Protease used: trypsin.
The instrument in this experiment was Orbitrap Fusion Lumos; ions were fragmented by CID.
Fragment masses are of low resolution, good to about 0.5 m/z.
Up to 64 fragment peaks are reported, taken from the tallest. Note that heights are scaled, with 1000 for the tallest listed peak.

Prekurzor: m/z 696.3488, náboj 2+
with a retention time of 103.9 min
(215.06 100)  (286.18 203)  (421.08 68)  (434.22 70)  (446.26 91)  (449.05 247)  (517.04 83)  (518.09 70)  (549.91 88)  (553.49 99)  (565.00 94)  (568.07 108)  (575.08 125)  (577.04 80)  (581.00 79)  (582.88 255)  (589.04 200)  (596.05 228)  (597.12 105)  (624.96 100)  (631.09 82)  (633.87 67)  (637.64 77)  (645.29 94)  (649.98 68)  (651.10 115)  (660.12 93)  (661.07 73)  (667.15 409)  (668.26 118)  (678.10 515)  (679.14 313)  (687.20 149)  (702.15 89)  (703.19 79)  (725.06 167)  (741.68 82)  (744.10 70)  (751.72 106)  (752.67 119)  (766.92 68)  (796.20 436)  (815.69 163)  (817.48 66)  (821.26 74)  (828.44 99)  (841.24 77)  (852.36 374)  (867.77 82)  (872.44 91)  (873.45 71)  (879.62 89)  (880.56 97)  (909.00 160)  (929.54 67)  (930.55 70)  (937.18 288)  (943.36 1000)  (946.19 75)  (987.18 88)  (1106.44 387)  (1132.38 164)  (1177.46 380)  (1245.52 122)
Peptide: DVAYFEPFYLK
Estimated confidence: 99%
Chemical formula: C70H94N12O18; Mass error: +1.5 ppm; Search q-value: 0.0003
Peaks accounted for: 667.15 -> y5+, 796.20 -> y6+, 943.36 -> y7+, 1106.44 -> y8+, 1177.46 -> y9+, 215.06 -> b2+, 286.18 -> b3+, 449.05 -> b4+, 596.05 -> b5+, 725.06 -> b6+, 1132.38 -> b9+, 1245.52 -> b10+, 421.08 -> a4+, 687.20 -> p-H2O++, 597.12 -> b5+ isotope, 668.26 -> y5+ isotope